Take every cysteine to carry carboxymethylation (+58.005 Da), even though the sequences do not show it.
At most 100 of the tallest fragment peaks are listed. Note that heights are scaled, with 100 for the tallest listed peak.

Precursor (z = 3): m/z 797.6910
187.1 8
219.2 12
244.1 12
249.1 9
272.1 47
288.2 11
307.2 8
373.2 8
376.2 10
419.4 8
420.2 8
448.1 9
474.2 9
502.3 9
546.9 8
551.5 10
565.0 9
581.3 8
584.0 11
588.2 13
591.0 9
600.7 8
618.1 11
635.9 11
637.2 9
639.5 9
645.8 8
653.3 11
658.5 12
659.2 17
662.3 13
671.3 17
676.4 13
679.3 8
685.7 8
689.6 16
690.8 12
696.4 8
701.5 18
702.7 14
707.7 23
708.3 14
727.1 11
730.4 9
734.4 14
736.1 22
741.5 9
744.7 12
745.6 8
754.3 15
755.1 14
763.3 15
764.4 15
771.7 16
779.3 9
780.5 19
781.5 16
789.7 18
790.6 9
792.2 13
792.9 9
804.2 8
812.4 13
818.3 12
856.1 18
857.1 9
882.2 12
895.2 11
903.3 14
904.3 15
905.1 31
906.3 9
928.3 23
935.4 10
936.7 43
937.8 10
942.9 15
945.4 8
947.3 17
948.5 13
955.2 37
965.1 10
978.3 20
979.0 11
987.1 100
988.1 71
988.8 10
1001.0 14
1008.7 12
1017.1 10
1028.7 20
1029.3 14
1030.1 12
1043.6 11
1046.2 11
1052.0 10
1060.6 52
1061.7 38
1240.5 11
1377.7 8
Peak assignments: {"244.1": "a(3)+", "272.1": "b(3)+", "376.2": "y(3)+", "419.4": "b(4)+", "502.3": "b(5)-H2O+", "676.4": "y(5)+ or b(12)++", "689.6": "y(11)++", "804.2": "y(13)-NH3++", "812.4": "y(13)++", "856.1": "y(14)++", "936.7": "y(15)++", "987.1": "y(16)++", "1008.7": "b(17)++", "1060.6": "y(17)++", "1240.5": "y(10)+", "1377.7": "y(11)+"}
Sequences that fit:
1. GDVFTCSVM[Oxidation]HEALHNHYTQK - confident, 98%
PTMs: oxidation on M9
Calculated mass: 2390.0420 Da
Intensity explained: 25%
Cleavages seen: 8 of 19
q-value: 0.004
Stretches of unproven order: G1-V3, V8-M9, E11-Y17, T18-K20

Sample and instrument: Proteins were subjected to digestion with trypsin. Fragmentation was carried out by HCD, with Orbitrap Fusion Lumos as the instrument. Fragment tolerance: 0.5 m/z.